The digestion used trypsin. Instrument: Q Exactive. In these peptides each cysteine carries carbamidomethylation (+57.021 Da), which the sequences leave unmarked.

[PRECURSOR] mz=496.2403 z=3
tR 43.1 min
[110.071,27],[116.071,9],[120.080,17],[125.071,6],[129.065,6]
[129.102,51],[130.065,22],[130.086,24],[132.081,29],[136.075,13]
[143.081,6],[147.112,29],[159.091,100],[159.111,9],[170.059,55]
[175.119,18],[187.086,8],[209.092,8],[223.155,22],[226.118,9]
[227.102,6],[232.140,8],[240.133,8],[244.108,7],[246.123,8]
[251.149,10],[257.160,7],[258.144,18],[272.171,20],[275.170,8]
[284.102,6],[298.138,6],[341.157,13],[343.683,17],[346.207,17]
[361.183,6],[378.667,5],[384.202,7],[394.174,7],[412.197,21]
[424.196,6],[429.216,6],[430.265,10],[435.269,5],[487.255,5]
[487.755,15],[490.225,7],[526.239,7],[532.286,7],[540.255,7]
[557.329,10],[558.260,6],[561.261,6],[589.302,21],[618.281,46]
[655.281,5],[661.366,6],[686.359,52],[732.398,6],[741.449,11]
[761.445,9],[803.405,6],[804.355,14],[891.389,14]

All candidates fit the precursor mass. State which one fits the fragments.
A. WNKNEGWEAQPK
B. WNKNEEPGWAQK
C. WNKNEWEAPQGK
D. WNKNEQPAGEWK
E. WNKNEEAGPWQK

B. Per candidate, the matched b and y ions number 1 for A, 7 for B, 1 for C, 1 for D and 4 for E.

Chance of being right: 99%
Peaks accounted for: 159.09 -> imm. W, 686.36 -> y6, 129.10 -> y1-H2O, 147.11 -> y1, 130.09 -> y1-NH3, 589.30 -> y5, 412.20 -> b3-NH3, 258.14 -> y2-NH3, 343.68 -> y6(2+), 346.21 -> y3, 341.16 -> PGW internal, 275.17 -> y2, 526.24 -> b4-NH3, 532.29 -> y4, 540.26 -> PGWAQ internal, 257.16 -> y2-H2O, 284.10 -> b2-NH3, 655.28 -> b5-NH3